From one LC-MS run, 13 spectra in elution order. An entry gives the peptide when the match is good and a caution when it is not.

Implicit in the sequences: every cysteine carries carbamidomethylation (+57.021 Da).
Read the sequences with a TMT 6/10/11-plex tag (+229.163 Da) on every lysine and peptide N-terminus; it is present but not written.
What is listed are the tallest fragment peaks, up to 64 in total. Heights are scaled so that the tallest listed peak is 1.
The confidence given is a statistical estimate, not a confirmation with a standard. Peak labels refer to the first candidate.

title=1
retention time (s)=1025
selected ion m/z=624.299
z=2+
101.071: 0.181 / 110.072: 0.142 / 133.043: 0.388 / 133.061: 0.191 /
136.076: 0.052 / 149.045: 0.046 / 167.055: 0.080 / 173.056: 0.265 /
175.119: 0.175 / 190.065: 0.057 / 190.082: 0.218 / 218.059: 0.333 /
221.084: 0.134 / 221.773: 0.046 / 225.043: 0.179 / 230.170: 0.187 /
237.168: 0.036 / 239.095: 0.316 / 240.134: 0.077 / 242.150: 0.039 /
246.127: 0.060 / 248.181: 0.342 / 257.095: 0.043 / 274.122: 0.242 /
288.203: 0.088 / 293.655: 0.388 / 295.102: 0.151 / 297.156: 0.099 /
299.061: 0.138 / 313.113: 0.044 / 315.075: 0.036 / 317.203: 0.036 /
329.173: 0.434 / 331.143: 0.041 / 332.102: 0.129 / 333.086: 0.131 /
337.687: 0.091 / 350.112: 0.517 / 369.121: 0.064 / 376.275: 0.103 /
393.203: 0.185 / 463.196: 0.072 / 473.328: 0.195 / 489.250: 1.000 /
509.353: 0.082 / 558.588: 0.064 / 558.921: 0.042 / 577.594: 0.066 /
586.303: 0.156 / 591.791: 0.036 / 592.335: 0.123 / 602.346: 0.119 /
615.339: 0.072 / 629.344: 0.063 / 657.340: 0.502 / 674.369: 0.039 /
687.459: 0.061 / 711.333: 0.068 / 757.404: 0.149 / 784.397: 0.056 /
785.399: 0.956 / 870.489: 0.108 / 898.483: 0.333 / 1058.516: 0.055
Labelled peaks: 133.061 (y1); 190.082 (y2); 350.112 (y3); 463.196 (y4); 317.203 (b1); 489.250 (b3); 586.303 (b4); 657.340 (b5); 785.399 (b6); 898.483 (b7); 1058.516 (b8); 173.056 (y2-17); 332.102 (y3-18); 333.086 (y3-17); 629.344 (a5); 757.404 (a6); 870.489 (a7); 190.065 (internal CG-28); 218.059 (internal CG); 242.150 (internal QL); 246.127 (internal LC-28); 274.122 (internal LC); 297.156 (internal PAQ); 331.143 (internal LCG); 101.071 (immonium Q); 133.043 (immonium C(cam)); 230.170 (tag ion)
Candidates, best first: {"SGDPAQLCGN": "99%"}
PTMs: only the fixed ones
Elemental formula: C47[13C]4H83N14[15N]O19S
Matched intensity: 60%
Measured neutral mass: 1246.583 Da

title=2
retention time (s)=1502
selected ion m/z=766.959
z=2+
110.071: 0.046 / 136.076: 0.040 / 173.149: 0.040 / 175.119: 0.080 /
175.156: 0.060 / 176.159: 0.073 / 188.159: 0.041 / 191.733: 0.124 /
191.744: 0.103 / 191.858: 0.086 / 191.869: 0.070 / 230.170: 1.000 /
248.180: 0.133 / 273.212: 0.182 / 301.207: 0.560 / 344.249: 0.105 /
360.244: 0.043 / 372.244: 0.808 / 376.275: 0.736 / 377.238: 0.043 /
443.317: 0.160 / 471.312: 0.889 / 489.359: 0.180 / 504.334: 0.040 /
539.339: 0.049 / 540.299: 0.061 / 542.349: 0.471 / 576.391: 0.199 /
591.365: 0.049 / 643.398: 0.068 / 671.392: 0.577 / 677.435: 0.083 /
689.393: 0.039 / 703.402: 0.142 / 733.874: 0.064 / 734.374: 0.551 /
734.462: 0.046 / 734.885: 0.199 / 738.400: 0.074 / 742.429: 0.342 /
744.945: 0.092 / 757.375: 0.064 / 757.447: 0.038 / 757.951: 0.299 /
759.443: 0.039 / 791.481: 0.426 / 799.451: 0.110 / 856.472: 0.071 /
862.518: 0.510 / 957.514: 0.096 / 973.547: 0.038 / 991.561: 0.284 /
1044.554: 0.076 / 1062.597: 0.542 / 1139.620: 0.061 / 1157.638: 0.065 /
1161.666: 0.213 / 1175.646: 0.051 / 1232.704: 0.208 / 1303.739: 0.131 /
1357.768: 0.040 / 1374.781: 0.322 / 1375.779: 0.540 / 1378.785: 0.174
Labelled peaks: 376.275 (y1); 489.359 (y2); 576.391 (y3); 677.435 (y4); 734.462 (y5); 791.481 (y6); 862.518 (y7); 991.561 (y8); 1062.597 (y9); 1161.666 (y10); 1232.704 (y11); 301.207 (b1); 372.244 (b2); 471.312 (b3); 542.349 (b4); 671.392 (b5); 742.429 (b6); 799.451 (b7); 856.472 (b8); 957.514 (b9); 1044.554 (b10); 1157.638 (b11); 973.547 (y8-18); 1139.620 (b11-18); 273.212 (a1); 344.249 (a2); 443.317 (a3); 643.398 (a5); 757.951 (precursor-18^2); 230.170 (tag ion)
Candidates, best first: {"AAVAEAGGTSLK": "99%"}
PTMs: only the fixed ones
Elemental formula: C61[13C]8H119N15[15N]2O21
Matched intensity: 72%
Measured neutral mass: 1531.903 Da

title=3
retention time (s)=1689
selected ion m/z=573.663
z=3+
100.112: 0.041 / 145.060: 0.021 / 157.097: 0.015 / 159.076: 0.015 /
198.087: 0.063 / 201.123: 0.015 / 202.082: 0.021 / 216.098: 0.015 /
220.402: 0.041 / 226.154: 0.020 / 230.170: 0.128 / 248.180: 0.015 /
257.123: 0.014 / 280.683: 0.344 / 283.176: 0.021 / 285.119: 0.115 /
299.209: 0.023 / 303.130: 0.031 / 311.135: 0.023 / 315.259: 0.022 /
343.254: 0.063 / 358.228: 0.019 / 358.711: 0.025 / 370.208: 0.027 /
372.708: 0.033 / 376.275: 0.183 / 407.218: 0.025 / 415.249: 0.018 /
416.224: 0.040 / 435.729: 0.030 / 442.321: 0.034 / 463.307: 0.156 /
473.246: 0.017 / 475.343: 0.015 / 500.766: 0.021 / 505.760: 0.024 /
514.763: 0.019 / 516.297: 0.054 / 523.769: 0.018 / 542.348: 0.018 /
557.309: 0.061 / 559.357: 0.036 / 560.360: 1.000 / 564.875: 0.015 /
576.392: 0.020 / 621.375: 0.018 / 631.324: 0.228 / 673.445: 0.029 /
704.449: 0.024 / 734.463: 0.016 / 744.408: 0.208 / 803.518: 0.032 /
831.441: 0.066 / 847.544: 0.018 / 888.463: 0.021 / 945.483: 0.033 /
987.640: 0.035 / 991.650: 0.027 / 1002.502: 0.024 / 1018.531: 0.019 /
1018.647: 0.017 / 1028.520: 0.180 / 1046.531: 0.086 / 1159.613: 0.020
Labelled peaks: 376.275 (y1); 463.307 (y2); 560.360 (y3); 280.683 (y3^2); 673.445 (y4); 358.228 (b2); 415.249 (b3); 516.297 (b4); 631.324 (b5); 744.408 (b6); 831.441 (b7); 888.463 (b8); 945.483 (b9); 1046.531 (b10); 1159.613 (b11); 542.348 (y3-18); 1028.520 (b10-18); 1018.531 (a10); 145.060 (internal SG); 159.076 (internal GT); 198.087 (internal GGT-18); 201.123 (internal LS); 202.082 (internal SGG); 216.098 (internal GGT); 303.130 (internal SGGT); 230.170 (tag ion)
Candidates, best first: {"GAGTN[Deamidated]LSGGTIPSK": "99%"}
PTMs: deamidation on N5
Elemental formula: C68[13C]8H129N17[15N]2O25
Matched intensity: 73%
Measured neutral mass: 1717.967 Da

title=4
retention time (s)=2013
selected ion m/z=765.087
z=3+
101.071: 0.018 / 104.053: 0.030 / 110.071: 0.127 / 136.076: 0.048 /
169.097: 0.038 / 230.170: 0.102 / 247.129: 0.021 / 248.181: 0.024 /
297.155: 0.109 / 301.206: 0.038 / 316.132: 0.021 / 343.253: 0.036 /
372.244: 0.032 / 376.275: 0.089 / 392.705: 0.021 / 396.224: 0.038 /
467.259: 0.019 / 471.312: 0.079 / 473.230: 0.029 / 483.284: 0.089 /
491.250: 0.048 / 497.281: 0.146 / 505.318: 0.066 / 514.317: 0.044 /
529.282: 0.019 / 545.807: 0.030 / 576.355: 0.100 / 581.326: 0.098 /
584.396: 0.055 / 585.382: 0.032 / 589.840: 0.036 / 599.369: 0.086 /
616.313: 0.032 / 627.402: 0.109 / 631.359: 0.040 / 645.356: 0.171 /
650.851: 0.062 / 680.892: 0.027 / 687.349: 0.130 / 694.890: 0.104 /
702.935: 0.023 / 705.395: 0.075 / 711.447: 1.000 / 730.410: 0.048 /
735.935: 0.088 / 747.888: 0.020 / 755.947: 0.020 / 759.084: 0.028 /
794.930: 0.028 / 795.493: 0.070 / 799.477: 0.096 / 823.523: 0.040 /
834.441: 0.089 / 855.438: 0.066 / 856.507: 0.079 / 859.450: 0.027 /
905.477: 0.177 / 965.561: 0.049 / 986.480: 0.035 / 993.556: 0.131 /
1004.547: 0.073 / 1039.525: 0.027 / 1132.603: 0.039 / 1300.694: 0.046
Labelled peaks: 376.275 (y1); 505.318 (y2); 576.355 (y3); 705.395 (y4); 834.441 (y5); 905.477 (y6); 1004.547 (y7); 1132.603 (y8); 1300.694 (y10); 650.851 (y10^2); 747.888 (y12^2); 343.253 (b1); 585.382 (b3); 799.477 (b5); 993.556 (b7); 497.281 (b7^2); 545.807 (b8^2); 581.326 (b9^2); 645.356 (b10^2); 694.890 (b11^2); 730.410 (b12^2); 794.930 (b13^2); 859.450 (b14^2); 965.561 (a7); 759.084 (precursor-18^3); 169.097 (internal PA); 297.155 (internal PAQ); 396.224 (internal PAQV); 467.259 (internal PAQVA); 101.071 (immonium Q); 110.071 (immonium H); 230.170 (tag ion)
Candidates, best first: {"LIEVDGHPAQVAEEAEK": "99%"}
PTMs: only the fixed ones
Elemental formula: C95[13C]8H167N23[15N]2O33
Matched intensity: 48%
Measured neutral mass: 2292.239 Da

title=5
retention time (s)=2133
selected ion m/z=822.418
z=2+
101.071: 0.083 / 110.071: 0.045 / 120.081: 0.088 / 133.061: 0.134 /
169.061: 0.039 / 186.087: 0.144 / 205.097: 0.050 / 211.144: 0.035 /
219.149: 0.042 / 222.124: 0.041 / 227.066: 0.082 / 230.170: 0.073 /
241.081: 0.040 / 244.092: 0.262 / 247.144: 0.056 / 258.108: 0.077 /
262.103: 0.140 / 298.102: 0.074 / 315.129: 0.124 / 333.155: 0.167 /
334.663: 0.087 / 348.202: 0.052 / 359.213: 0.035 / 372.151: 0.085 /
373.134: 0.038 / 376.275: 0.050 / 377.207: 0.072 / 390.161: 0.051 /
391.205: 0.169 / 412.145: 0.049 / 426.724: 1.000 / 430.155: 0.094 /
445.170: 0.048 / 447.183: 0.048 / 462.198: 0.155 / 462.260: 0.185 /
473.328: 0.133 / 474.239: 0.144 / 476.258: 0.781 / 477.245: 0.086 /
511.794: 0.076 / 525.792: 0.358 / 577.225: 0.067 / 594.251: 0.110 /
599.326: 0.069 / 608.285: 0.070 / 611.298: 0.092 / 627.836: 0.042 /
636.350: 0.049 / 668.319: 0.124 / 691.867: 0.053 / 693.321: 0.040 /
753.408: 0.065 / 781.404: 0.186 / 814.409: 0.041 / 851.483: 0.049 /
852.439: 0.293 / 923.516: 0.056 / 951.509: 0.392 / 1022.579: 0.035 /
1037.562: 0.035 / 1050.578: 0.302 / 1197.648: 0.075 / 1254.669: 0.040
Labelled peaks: 133.061 (y1); 262.103 (y2); 390.161 (y3); 447.183 (y4); 594.251 (y5); 693.321 (y6); 359.213 (b1); 474.239 (b2); 611.298 (b3); 668.319 (b4); 781.404 (b5); 852.439 (b6); 426.724 (b6^2); 951.509 (b7); 476.258 (b7^2); 1050.578 (b8); 525.792 (b8^2); 1197.648 (b9); 599.326 (b9^2); 1254.669 (b10); 627.836 (b10^2); 691.867 (b11^2); 244.092 (y2-18); 372.151 (y3-18); 373.134 (y3-17); 430.155 (y4-17); 577.225 (y5-17); 753.408 (a5); 923.516 (a7); 1022.579 (a8); 186.087 (internal GQ); 205.097 (internal FG); 219.149 (internal VF-28); 247.144 (internal VF); 258.108 (internal QE); 315.129 (internal GQE); 333.155 (internal FGQ); 462.198 (internal FGQE); 101.071 (immonium Q); 110.071 (immonium H); 120.081 (immonium F); 230.170 (tag ion)
Candidates, best first: {"EDHGIAVVFGQEN": "99%"}
PTMs: only the fixed ones
Elemental formula: C69[13C]4H111N18[15N]O24
Matched intensity: 80%
Measured neutral mass: 1642.821 Da

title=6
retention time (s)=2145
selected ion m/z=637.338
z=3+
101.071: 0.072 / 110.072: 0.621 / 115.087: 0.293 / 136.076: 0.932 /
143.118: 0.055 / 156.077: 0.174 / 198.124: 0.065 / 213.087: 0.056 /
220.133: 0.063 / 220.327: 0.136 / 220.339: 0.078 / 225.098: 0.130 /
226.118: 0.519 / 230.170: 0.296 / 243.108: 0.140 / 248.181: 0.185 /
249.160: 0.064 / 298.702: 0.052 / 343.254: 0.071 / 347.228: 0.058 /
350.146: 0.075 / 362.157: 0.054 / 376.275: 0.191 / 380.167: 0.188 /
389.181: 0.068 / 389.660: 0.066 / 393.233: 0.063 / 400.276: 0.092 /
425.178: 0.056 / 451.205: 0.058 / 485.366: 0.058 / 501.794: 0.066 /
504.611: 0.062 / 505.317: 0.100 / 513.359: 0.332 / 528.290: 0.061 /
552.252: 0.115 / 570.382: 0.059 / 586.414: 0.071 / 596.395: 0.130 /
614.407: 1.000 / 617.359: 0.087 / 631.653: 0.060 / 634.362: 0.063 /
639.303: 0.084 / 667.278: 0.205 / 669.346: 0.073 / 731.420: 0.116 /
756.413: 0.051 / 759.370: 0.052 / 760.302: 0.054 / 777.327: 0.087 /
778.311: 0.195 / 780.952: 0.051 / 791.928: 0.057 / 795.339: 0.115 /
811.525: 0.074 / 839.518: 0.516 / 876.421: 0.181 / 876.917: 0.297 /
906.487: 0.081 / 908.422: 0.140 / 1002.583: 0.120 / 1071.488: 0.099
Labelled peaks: 156.077 (y1); 243.108 (y2); 380.167 (y3); 451.205 (y4); 552.252 (y5); 667.278 (y6); 795.339 (y7); 908.422 (y8); 1071.488 (y9); 343.254 (b1); 400.276 (b2); 513.359 (b3); 614.407 (b4); 839.518 (b6); 1002.583 (b7); 225.098 (y2-18); 362.157 (y3-18); 777.327 (y7-18); 778.311 (y7-17); 389.660 (y7-17^2); 596.395 (b4-18); 485.366 (a3); 586.414 (a4); 811.525 (a6); 198.124 (internal PQ-28); 226.118 (internal PQ); 389.181 (internal PQY); 425.178 (internal DTAH); 101.071 (immonium Q); 110.072 (immonium H); 136.076 (immonium Y); 230.170 (tag ion)
Candidates, best first: {"LGITPQYLQDTAHSH": "99%"}
PTMs: only the fixed ones
Elemental formula: C82[13C]4H133N22[15N]O26
Matched intensity: 69%
Measured neutral mass: 1908.992 Da

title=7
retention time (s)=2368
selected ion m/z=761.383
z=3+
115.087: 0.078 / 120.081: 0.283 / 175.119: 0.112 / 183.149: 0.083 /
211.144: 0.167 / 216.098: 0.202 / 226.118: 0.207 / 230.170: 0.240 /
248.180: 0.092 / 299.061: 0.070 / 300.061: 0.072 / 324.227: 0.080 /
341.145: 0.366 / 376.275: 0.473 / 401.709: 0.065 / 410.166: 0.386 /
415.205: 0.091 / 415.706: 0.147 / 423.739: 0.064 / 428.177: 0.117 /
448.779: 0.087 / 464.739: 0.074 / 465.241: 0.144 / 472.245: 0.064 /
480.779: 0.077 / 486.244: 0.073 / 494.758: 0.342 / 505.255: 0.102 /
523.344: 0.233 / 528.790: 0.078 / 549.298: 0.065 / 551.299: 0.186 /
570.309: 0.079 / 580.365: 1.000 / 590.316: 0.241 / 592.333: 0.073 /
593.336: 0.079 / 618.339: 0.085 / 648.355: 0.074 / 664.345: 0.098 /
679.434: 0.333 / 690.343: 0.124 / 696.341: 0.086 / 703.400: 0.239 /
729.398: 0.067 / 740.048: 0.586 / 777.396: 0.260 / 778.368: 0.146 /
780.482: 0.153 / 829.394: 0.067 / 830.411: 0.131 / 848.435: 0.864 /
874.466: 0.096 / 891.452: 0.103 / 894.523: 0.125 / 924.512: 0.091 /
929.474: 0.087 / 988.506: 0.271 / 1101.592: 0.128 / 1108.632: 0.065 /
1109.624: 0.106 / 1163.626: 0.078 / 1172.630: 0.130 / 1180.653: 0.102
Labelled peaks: 175.119 (y1); 505.255 (y4); 618.339 (y5); 778.368 (y6); 891.452 (y7); 423.739 (b5^2); 696.341 (b9^2); 740.048 (precursor-64^3); 230.170 (tag ion)
Candidates, best first: {"RLEAM[Oxidation]PW[Dioxidation]TELCIVCAR": "35%"}
Measured neutral mass: 2281.127 Da

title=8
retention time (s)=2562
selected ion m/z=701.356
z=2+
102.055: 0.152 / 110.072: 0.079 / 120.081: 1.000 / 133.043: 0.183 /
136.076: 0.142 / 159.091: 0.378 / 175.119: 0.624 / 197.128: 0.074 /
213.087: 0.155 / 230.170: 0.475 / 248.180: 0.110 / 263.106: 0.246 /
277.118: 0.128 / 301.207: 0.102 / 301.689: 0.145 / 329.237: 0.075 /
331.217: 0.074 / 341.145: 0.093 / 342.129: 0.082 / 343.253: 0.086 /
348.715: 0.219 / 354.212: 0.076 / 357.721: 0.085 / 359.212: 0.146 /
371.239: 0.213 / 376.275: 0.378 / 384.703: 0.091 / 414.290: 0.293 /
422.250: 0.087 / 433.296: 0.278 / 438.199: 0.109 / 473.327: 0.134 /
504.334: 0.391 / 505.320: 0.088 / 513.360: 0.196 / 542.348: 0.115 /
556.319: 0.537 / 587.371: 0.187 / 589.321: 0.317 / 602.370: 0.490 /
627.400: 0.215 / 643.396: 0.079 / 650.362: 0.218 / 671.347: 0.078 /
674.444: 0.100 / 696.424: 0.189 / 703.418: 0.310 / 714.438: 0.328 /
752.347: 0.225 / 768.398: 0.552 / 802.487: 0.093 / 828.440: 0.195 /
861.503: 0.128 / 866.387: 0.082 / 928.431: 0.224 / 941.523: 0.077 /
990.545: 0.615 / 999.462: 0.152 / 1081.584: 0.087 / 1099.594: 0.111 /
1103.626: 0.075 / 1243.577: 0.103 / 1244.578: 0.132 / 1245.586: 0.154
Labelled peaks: 175.119 (y1); 650.362 (y5); 359.212 (b1); 752.347 (b4); 866.387 (b5); 371.239 (y3-18); 331.217 (a1); 102.055 (immonium E); 120.081 (immonium F); 230.170 (tag ion)
Candidates, best first: {"EFMDNFTIR": "50%"}
Measured neutral mass: 1400.697 Da

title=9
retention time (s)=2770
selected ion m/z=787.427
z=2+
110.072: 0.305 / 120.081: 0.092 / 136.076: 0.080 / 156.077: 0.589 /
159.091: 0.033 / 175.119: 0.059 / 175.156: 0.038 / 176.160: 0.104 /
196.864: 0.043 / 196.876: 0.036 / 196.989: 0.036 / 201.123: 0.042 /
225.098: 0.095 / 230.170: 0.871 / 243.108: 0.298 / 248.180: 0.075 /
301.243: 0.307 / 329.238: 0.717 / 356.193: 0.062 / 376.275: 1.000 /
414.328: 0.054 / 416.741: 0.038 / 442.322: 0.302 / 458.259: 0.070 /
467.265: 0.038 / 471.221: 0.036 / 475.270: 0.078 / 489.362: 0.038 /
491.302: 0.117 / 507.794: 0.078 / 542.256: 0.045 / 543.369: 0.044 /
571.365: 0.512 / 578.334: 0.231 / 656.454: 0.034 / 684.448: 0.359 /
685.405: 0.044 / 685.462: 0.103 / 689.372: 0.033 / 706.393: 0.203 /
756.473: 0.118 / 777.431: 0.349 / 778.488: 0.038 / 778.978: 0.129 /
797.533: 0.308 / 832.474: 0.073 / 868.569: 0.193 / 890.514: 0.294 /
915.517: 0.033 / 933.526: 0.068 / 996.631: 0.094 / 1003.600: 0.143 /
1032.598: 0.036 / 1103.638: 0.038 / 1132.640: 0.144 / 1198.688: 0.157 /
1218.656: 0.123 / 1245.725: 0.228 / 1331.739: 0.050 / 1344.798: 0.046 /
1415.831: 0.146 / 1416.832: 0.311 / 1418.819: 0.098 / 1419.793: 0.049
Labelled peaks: 156.077 (y1); 243.108 (y2); 356.193 (y3); 471.221 (y4); 542.256 (y5); 475.270 (b3); 685.405 (b5); 832.474 (b6); 933.526 (b7); 1032.598 (b8); 1103.638 (b9); 1218.656 (b10); 1331.739 (b11); 225.098 (y2-18); 915.517 (b7-18); 110.072 (immonium H); 120.081 (immonium F); 230.170 (tag ion)
Candidates, best first: {"TGSPLFTVADLSH": "99%"}
PTMs: only the fixed ones
Elemental formula: C68[13C]4H113N16[15N]O22
Matched intensity: 28%
Measured neutral mass: 1572.839 Da

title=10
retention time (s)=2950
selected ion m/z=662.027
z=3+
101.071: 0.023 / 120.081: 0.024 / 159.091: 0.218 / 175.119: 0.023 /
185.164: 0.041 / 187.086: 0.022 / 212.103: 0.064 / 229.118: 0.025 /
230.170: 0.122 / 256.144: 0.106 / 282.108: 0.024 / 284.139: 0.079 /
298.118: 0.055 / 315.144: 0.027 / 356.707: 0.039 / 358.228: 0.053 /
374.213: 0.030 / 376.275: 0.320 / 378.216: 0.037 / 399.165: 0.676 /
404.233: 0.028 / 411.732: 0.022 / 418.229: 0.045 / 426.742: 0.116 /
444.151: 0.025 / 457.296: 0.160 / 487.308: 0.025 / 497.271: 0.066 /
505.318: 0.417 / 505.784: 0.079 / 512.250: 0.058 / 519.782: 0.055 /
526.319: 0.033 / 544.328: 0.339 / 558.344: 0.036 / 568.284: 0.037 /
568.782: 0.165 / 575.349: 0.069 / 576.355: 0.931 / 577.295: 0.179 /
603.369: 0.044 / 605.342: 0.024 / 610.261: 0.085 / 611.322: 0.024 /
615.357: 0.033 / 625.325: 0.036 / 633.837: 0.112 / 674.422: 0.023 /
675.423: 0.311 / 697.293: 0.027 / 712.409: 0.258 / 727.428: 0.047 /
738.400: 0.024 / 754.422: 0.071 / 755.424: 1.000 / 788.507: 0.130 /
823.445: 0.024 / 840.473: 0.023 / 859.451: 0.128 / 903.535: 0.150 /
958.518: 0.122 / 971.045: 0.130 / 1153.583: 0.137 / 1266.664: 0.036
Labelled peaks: 175.119 (y1); 374.213 (y4); 615.357 (y7); 712.409 (y8); 356.707 (y8^2); 840.473 (y9); 457.296 (b2); 859.451 (b5); 958.518 (b6); 823.445 (y9-17); 101.071 (immonium Q); 159.091 (immonium W); 230.170 (tag ion)
Candidates, best first: {"VQWTDVWQPAGIAAGR": "98%"}
PTMs: only the fixed ones
Elemental formula: C88[13C]4H139N24[15N]O24
Matched intensity: 15%
Measured neutral mass: 1983.059 Da

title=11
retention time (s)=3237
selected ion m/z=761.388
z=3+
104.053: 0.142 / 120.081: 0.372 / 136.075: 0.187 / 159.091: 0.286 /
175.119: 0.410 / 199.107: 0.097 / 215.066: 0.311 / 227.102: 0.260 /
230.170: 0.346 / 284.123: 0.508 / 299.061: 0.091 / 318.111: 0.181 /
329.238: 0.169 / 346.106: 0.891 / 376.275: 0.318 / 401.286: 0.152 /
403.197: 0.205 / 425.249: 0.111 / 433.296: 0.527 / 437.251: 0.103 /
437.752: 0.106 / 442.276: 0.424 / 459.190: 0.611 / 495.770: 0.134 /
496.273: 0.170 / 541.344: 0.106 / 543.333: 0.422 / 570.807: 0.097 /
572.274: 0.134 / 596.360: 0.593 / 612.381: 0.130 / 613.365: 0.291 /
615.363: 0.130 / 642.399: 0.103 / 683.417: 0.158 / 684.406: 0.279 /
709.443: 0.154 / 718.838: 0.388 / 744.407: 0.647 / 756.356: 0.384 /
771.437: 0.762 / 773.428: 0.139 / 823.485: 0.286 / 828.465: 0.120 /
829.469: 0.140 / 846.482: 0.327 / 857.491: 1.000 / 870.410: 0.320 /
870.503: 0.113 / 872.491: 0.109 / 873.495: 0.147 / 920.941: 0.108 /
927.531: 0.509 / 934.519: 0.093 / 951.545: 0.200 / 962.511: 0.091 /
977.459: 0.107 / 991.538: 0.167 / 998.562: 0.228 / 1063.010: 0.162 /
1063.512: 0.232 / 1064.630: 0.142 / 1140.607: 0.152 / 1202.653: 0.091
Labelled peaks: 175.119 (y1); 442.276 (y4); 541.344 (y5); 612.381 (y6); 683.417 (y7); 846.482 (y8); 756.356 (y14^2); 870.410 (y16^2); 977.459 (y18^2); 329.238 (b1); 543.333 (b3); 642.399 (b4); 771.437 (b5); 828.465 (b6); 425.249 (y4-17); 718.838 (y13-18^2); 284.123 (internal EGP); 104.053 (immonium M); 136.075 (immonium Y); 159.091 (immonium W); 230.170 (tag ion)
Candidates, best first: {"VVDVEGPMGWDYAAVPLGR, carrying a sodium ion in place of a proton (+21.982 Da) at an undetermined site": "90%"}
Measured neutral mass: 2281.142 Da

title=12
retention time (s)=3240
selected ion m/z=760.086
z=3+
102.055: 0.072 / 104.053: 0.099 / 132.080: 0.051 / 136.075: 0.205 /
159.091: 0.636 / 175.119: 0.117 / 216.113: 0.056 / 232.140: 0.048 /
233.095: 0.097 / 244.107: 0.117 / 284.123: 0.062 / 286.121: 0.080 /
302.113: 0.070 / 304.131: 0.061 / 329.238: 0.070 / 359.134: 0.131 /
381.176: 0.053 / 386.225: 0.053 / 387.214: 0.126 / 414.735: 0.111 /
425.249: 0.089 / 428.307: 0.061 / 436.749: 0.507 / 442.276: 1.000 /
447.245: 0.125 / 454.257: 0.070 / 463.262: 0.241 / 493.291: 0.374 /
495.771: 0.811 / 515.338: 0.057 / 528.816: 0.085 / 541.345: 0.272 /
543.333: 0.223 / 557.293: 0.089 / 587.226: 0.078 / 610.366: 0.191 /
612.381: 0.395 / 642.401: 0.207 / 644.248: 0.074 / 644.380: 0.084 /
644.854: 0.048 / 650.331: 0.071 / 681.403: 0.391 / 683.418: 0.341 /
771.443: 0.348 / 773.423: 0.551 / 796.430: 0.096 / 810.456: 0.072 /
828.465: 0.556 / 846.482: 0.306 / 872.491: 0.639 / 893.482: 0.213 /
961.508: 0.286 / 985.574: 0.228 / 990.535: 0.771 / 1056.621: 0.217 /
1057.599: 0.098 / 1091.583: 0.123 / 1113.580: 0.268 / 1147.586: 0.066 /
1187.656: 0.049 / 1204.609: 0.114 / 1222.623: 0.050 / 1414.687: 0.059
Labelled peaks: 175.119 (y1); 610.366 (y6); 681.403 (y7); 796.430 (y8); 893.482 (y9); 447.245 (y9^2); 990.535 (y10); 495.771 (y10^2); 1091.583 (y11); 1222.623 (y12); 515.338 (b3); 644.380 (b4); 773.423 (b5); 872.491 (b6); 985.574 (b7); 1056.621 (b8); 1187.656 (b9); 1204.609 (y12-18); 284.123 (internal PDA); 286.121 (internal AMT-18); 304.131 (internal AMT); 381.176 (internal PPDA); 102.055 (immonium E); 104.053 (immonium M)
Candidates, best first: {"ATLEEVLAMTPPDAPGPIAR": "99%"}
PTMs: only the fixed ones
Elemental formula: C98[13C]4H169N24[15N]O31S
Matched intensity: 39%
Measured neutral mass: 2277.236 Da

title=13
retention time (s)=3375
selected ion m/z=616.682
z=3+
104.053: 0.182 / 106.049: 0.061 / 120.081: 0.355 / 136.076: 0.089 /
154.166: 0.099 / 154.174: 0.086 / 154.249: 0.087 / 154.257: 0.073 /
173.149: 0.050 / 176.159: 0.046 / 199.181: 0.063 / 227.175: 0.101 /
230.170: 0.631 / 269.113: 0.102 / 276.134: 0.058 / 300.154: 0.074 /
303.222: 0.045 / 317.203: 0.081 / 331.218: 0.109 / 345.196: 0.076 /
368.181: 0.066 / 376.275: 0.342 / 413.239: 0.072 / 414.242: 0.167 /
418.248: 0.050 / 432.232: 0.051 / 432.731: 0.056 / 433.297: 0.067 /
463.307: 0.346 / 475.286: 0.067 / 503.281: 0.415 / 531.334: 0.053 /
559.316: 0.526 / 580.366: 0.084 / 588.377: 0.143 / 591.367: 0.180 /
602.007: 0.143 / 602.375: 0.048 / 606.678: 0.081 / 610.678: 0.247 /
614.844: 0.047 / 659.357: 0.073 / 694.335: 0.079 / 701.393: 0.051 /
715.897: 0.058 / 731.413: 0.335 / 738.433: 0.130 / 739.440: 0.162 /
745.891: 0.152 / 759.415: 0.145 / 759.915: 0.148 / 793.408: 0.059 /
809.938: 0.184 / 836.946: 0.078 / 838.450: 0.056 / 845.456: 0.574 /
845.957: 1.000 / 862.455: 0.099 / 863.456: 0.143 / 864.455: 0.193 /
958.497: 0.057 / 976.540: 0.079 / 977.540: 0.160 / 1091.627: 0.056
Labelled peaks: no ion series assigned
Candidates, best first: unknown
Measured neutral mass: 1847.024 Da

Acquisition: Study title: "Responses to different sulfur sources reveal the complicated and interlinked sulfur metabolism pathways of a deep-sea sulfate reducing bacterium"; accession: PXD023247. The biological source of the sample is Oceanidesulfovibrio marinus. Experimental condition: run type: fraction series; strain: CS1; material: cells. Protease: trypsin. Recorded with HCD fragmentation (instrument: Q Exactive Plus).